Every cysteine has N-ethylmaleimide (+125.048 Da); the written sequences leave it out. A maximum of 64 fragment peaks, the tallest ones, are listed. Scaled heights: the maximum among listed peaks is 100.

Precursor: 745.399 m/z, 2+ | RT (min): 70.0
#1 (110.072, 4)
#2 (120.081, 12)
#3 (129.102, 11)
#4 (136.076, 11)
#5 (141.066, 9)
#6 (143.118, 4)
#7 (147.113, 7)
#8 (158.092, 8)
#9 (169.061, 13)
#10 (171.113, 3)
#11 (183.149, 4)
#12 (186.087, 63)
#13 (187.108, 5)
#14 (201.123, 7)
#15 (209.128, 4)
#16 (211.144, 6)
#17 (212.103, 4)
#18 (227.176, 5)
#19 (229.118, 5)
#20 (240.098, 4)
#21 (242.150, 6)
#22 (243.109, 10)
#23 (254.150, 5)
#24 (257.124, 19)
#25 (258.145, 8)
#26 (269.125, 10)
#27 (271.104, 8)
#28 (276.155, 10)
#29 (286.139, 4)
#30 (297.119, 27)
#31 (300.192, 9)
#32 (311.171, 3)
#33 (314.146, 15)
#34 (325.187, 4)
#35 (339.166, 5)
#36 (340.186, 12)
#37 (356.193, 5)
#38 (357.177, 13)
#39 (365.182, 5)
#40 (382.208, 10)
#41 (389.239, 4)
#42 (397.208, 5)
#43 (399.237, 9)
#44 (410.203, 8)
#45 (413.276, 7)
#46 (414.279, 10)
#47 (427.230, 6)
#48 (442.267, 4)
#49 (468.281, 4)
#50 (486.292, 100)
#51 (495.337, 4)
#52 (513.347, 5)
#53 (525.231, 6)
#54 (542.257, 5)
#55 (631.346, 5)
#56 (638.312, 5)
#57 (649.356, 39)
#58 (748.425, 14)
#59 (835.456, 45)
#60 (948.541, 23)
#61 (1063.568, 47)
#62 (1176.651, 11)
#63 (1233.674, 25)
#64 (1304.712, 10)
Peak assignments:
  129.102 y(1)-H2O
  136.076 immonium Y
  143.118 GL-CO internal
  147.113 y(1)
  158.092 a(2)
  169.061 b(2)-NH3
  171.113 GL internal
  183.149 PL-CO internal
  186.087 b(2)
  187.108 SV internal
  201.123 LS internal
  211.144 PL internal
  229.118 LD internal
  240.098 b(3)-NH3
  242.150 AGL internal
  243.109 NAG internal
  257.124 b(3)
  258.145 y(2)-H2O
  276.155 y(2)
  286.139 GLD internal
  297.119 b(4)-NH3
  300.192 LSV internal
  314.146 b(4)
  340.186 PLE internal
  356.193 NAGL internal
  357.177 AGLD internal
  389.239 y(3)
  399.237 a(5)
  410.203 b(5)-NH3
  427.230 b(5)
  468.281 y(4)-H2O
  486.292 y(4)
  525.231 b(6)-NH3
  542.257 b(6)
  631.346 y(5)-H2O
  638.312 b(7)-NH3
  649.356 y(5)
  748.425 y(6)
  835.456 y(7)
  948.541 y(8)
  1063.568 y(9)
  1176.651 y(10)
  1233.674 y(11)
  1304.712 y(12)
Assignment: ANAGLDLSVYPLEK
Chance of being right: 99%
Next best: nothing close
Chemical formula: C67H108N16O22
Calculated monoisotopic mass: 1488.7824 Da
Explained intensity: 84%
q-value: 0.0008
Protein: Vitellogenin-6 (vit-6, P18948)
Residues: 544-557
Organism: Caenorhabditis elegans
Residues the ladder does not order: A1-N2

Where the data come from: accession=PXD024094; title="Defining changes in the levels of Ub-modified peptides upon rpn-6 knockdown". Taxonomy: Caenorhabditis elegans. Experimental condition: material: whole worms; genotype: wild type; time: day 5 of adulthood; extract: diGly (K-ε-GG) peptide enrichment; treatment: vector RNAi (control). The proteins underwent trypsin digestion. The fragmentation method was HCD, and the measurements were made on Q Exactive HF.